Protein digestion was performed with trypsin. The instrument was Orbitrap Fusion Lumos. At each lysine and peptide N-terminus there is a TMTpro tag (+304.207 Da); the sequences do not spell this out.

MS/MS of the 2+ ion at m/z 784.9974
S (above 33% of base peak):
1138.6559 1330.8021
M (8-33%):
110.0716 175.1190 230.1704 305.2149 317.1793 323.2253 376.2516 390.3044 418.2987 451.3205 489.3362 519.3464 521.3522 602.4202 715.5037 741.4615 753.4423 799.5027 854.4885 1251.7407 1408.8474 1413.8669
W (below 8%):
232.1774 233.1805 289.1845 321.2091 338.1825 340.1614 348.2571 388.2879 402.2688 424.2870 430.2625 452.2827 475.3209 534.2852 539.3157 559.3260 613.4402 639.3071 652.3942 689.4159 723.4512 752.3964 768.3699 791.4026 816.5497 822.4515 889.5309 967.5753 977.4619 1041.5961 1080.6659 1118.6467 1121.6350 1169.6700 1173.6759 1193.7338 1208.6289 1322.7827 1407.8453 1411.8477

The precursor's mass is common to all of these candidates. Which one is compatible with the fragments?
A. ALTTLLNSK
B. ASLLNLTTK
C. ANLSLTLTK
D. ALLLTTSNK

The answer is D. Matched ions (b and y): 6 for A, 3 for B, 3 for C and 12 for D.

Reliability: confident, 99%
Fragment annotation:
cleaved tag 305.2149
b3 602.4202
b1 376.2516
b2 489.3362
y1 451.3205
b4 715.5037
y5 854.4885
y4 753.4423
y3 652.3942
a1 348.2571
b5 816.5497
y6 967.5753
y7 1080.6659
y8 1193.7338